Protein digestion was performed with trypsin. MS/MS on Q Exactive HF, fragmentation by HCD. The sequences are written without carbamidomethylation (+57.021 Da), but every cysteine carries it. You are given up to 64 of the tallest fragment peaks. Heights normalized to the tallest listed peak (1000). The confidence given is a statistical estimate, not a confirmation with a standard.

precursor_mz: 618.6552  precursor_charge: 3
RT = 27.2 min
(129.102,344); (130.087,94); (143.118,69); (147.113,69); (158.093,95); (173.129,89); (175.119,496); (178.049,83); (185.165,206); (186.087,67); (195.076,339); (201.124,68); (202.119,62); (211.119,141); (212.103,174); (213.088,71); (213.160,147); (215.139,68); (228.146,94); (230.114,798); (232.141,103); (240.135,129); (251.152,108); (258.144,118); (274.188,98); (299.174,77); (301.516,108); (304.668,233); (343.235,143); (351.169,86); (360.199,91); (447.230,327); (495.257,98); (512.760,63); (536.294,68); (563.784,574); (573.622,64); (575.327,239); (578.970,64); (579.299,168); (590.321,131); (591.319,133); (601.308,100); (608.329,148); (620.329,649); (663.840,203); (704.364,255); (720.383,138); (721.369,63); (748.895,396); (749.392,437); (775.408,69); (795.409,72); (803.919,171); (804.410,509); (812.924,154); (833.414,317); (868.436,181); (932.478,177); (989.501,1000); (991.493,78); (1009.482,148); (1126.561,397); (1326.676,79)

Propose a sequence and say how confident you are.
TQQGLSLHGVEEKSQGR [almost certain]

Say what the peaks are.
989.50 y9 | 230.11 b2 | 620.33 y11 2+ | 563.78 y10 2+ | 804.41 y15-NH3 2+ | 175.12 y1 | 749.39 y14 2+ isotope | 1126.56 y10 | 748.90 y14 2+ | 447.23 y4 | 833.41 y7 | 704.36 y6 | 575.33 y5 | 663.84 y12 2+ | 868.44 y16-NH3 2+ | 932.48 y8 | 212.10 b2-H2O | 803.92 y15-H2O 2+ | 812.92 y15 2+ | 720.38 y13 2+ | 240.14 int(EK-H2O) | 258.14 int(EK) | 251.15 int(LH) | 232.14 y2 | 495.26 y9 2+ | 158.09 y1-NH3 | 360.20 y3 | 173.13 int(LS-CO) | 1326.68 y12 | 299.17 int(QGL) | 213.09 b2-NH3 | 201.12 int(LS) | 186.09 int(QG) | 202.12 a2

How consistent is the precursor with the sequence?
Calc. m/z 618.6537, error +2.5 ppm.